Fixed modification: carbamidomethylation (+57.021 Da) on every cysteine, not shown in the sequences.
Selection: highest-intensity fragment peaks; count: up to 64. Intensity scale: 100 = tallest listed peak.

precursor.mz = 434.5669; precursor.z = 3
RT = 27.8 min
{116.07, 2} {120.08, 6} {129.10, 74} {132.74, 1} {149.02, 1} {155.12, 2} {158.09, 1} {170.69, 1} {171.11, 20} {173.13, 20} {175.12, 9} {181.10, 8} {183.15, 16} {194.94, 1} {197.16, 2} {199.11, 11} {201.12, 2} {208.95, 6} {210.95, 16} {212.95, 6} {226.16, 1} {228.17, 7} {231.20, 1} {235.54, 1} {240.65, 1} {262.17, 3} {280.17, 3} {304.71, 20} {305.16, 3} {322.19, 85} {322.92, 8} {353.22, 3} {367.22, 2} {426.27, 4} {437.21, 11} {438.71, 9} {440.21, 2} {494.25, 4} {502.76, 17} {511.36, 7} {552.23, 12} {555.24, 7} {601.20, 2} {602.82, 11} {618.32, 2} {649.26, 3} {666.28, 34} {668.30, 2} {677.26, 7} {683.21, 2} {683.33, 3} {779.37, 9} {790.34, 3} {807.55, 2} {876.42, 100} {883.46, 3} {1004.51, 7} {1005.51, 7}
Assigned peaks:
876.42  y7
322.19  y2
666.28  y5
173.13  int. TV-CO
171.11  a2
502.76  y8²⁺
552.23  y4
199.11  b2
602.82  y10²⁺
437.21  y3
175.12  y1
779.37  y6
438.71  y7²⁺
181.10  b2-H2O
555.24  int. PINDD
228.17  int. VK
1005.51  y8 13C
1004.51  y8
120.08  imm F
426.27  b4
494.25  y8-NH3²⁺
305.16  y2-NH3
262.17  b5²⁺
280.17  b3-H2O
649.26  y5-NH3
440.21  int. PIND
367.22  b7-NH3²⁺
201.12  int. TV
226.16  int. KP
158.09  y1-NH3
Potential peptides:
- PTVKPINDDFR 99%
Molecular formula: C58H92N16O18
Precursor error: +1.0 ppm
Bond coverage: 10 of 10

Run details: Species: Homo sapiens. Fragmented by HCD.